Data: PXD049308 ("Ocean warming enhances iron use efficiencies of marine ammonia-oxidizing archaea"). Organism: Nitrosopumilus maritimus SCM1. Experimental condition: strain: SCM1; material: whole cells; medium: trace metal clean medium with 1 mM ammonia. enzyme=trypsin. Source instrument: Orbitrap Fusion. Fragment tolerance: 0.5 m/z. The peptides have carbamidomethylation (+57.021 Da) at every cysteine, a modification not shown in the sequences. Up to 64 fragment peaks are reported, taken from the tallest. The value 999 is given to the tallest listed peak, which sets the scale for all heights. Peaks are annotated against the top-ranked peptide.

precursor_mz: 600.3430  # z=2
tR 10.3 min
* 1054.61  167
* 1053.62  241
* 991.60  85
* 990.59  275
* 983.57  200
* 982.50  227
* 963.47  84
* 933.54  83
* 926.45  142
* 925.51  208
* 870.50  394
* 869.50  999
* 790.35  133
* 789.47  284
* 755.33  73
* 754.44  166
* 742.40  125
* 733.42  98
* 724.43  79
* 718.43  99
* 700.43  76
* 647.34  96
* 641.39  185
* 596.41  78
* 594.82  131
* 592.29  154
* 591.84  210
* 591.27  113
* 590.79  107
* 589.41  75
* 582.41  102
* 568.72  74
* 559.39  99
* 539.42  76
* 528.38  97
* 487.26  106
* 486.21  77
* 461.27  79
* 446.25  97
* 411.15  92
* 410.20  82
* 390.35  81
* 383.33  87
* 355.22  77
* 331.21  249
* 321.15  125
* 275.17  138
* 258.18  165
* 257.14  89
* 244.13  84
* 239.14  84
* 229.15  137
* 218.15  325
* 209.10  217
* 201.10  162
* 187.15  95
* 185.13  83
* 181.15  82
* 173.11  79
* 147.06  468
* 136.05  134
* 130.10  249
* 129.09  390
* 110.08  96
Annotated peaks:
m/z 147.06: y1 +K
m/z 218.15: y2 +A
m/z 331.21: y3 +I
m/z 446.25: y4 +D
m/z 559.39: y5 +I
m/z 641.39: b5
m/z 754.44: b6 +I
m/z 869.50: b7 +D
m/z 982.50: b8 +I
m/z 1053.62: b9 +A
m/z 201.10: y2-NH3
m/z 129.09: a1
m/z 258.18: a2
m/z 591.27: precursor-H2O++
m/z 755.33: b6 iso1
m/z 870.50: b7 iso1
m/z 1054.61: b9 iso1
Candidates:
#1 REQQVIDIAK (confidence 0.99)
Modified residues: none
Elemental formula: C51H90N16O17
Calculated mass: 1198.6670 Da
Matched intensity: 45%
Cleavages seen: 5 of 9
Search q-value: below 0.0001
Protein match: 4-hydroxybutyrate--CoA ligase [ADP-forming] (Nmar_0206, A9A1Y1)
Protein's organism: Nitrosopumilus maritimus
Residues the ladder does not order: R1-V5